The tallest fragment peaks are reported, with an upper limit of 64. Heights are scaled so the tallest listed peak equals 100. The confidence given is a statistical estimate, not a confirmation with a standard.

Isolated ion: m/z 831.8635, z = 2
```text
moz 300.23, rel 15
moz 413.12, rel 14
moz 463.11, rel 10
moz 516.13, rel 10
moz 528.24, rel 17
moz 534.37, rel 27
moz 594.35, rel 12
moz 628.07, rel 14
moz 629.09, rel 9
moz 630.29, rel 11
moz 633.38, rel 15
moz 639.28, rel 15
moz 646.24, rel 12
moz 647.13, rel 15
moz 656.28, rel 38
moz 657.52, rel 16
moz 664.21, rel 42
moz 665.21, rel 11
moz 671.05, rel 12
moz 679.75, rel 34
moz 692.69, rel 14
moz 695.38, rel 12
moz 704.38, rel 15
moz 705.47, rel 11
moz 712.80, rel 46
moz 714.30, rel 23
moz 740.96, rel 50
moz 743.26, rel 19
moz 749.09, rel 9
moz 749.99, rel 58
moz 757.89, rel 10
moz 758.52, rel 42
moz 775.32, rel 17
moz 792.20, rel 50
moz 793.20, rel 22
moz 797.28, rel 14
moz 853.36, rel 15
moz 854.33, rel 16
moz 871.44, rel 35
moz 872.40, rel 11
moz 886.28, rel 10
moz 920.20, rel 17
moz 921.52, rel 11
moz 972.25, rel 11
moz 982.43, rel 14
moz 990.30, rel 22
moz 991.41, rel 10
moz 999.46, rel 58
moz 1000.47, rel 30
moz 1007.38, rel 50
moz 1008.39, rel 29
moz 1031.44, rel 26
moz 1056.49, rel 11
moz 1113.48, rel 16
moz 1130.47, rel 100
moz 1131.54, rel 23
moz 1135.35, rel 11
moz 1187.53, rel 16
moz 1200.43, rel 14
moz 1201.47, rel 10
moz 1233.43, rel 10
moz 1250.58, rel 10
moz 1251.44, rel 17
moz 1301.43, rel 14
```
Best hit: LDALDQSQQGGSSNNE
Reliability: 0.99
Error: -0.3 ppm; Protein match: 26S proteasome regulatory subunit 6A (tbp1, O14126); Residues: 7-22; Taxon: Schizosaccharomyces pombe; Residues the ladder does not order: L1-A3, S13-E16
Fragment assignments: y4 at 463.11, y7 +GGS at 664.21, y8 +Q at 792.20, y9 +Q at 920.20, y10 +S at 1007.38, y11 +Q at 1135.35, y12 +D at 1250.58, b3 +LDA at 300.23, b4 +L at 413.12, b5 +D at 528.24, b6 +Q at 656.28, b7 +S at 743.26, b8 +Q at 871.44, b9 +Q at 999.46, b10 +G at 1056.49, b11 +G at 1113.48, b12 +S at 1200.43, y7-H2O at 646.24, y10-NH3 at 990.30, y12-NH3 at 1233.43, b6-NH3 at 639.28, b8-H2O at 853.36, b8-NH3 at 854.33, b9-NH3 at 982.43, y7 M+1 at 665.21, y8 M+1 at 793.20, b8 M+1 at 872.40, y10-NH3 M+1 at 991.41, b9 M+1 at 1000.47, y10 M+1 at 1008.39, b12 M+1 at 1201.47

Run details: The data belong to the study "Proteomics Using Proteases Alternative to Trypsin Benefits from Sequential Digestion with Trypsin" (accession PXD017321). Taxon: Schizosaccharomyces pombe OY26. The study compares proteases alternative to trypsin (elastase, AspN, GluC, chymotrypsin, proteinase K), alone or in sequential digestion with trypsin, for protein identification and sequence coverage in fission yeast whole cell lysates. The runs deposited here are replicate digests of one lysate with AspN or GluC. Sample details: strain: oy26; material: whole cell lysate; extract: in-gel digest with GluC. Digestion protease: Glu-C. Mass spectrometer: LTQ Orbitrap Elite. Fragmentation method: CID. Expect fragment mass errors of up to 0.5 m/z.